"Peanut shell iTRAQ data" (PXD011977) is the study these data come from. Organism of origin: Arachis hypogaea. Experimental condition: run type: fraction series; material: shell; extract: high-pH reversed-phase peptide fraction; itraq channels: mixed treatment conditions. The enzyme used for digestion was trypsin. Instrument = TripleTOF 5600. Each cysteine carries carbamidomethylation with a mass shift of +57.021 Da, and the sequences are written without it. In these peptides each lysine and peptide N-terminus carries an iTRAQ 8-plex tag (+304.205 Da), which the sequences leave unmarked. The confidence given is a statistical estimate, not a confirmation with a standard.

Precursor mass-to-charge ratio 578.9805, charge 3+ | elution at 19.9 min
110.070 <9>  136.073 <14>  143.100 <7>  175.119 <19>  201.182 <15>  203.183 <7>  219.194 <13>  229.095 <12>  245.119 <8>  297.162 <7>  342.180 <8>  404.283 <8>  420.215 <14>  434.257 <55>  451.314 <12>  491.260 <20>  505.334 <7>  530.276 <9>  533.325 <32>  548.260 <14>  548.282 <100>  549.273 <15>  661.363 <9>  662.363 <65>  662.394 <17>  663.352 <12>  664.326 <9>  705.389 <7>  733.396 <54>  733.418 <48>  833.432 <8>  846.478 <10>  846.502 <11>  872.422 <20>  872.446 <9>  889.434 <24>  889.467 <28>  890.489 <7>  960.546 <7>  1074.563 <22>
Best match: EVEAIGGNIGASASR 0.99
Mods: only the fixed ones; Calculated mass: 1733.9215 Da; Mass error: -1.0 ppm; Explained intensity: 61%; Bonds covered: 11 of 14; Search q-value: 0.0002; Measured neutral mass: 1733.920 Da
Peak identities:
y1 175.119
y4 420.215
b1 434.257
y5 491.260
a2 505.334
y6-18 530.276
b2 533.325
y6 548.282
y7 661.363
b3 662.363
b4 733.396
b5 846.478
y10-17 872.422
y10 889.434
b7 960.546
b8 1074.563